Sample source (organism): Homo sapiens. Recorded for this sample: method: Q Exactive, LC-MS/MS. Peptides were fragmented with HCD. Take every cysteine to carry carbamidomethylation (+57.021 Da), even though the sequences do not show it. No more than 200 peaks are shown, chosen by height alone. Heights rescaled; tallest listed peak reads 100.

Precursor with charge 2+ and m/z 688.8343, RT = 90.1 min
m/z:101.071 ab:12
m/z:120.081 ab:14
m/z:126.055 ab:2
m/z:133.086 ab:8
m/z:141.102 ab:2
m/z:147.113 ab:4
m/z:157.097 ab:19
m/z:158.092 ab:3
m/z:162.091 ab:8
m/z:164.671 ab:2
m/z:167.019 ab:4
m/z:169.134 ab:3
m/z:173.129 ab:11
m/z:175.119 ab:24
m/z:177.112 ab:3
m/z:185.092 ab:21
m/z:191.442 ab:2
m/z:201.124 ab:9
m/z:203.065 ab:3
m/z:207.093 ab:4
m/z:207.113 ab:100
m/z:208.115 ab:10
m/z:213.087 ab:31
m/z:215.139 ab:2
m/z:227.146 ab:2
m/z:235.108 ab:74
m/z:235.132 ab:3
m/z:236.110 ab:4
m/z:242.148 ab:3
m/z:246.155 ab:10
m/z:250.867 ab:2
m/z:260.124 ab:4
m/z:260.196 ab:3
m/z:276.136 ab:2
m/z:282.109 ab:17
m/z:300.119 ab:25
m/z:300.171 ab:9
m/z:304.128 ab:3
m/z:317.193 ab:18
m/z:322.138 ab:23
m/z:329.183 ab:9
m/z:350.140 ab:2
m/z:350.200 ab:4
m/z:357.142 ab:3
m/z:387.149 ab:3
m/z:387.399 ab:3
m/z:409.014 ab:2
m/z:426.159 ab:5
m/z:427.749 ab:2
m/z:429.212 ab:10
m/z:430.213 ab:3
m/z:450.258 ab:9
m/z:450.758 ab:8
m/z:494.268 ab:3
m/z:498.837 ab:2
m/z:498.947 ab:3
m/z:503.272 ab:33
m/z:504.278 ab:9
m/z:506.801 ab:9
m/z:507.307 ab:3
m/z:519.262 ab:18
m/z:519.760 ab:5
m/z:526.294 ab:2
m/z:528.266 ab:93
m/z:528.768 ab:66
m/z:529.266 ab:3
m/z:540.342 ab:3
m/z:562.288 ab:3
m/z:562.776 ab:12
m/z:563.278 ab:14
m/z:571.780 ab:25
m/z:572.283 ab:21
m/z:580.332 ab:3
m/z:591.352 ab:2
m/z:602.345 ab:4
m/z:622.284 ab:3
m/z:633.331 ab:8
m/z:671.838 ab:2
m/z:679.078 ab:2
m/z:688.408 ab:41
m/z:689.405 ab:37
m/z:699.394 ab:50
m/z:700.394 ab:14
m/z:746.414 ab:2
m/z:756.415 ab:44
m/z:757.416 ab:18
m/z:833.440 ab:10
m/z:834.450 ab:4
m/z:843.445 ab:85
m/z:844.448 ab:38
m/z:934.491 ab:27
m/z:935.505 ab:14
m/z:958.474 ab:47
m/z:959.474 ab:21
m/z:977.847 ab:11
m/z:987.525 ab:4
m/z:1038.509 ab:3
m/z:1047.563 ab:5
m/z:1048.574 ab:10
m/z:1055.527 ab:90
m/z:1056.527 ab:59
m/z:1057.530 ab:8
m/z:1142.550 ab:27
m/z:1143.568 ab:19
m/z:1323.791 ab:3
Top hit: SFSPDSGPVWAAR [0.99]
Mods: none; Molecular formula: C62H89N17O19; Intensity explained: 76%; Bond coverage: 11 of 12; Species: Homo sapiens; Measured neutral mass: 1375.654 Da; Residues the ladder does not order: S1-F2
Matched peaks:
- 175.119: y(1)
- 246.155: y(2)
- 317.193: y(3)
- 503.272: y(4)
- 602.345: y(5)
- 699.394: y(6)
- 350.200: y(6) 2+
- 756.415: y(7)
- 843.445: y(8)
- 958.474: y(9)
- 1055.527: y(10)
- 528.266: y(10) 2+
- 1142.550: y(11)
- 571.780: y(11) 2+
- 235.108: b(2)
- 322.138: b(3)
- 158.092: y(1)-NH3
- 1038.509: y(10)-NH3
- 519.262: y(10)-H2O 2+
- 562.776: y(11)-H2O 2+
- 304.128: b(3)-H2O
- 207.113: a(2)
- 157.097: SP-CO internal
- 185.092: SP internal
- 203.065: DS internal
- 213.087: PD internal
- 282.109: SPD-H2O internal
- 300.119: SPD internal
- 357.142: PDSG internal
- 387.149: SPDS internal
- 120.081: imm. F
- 208.115: a(2) isotope
- 236.110: b(2) isotope
- 504.278: y(4) isotope
- 519.760: y(10)-H2O 2+ isotope
- 528.768: y(10) 2+ isotope
- 529.266: y(10) 2+ 2nd isotope
- 563.278: y(11)-H2O 2+ isotope
- 572.283: y(11) 2+ isotope
- 700.394: y(6) isotope
- 757.416: y(7) isotope
- 844.448: y(8) isotope
- 959.474: y(9) isotope
- 1056.527: y(10) isotope
- 1057.530: y(10) 2nd isotope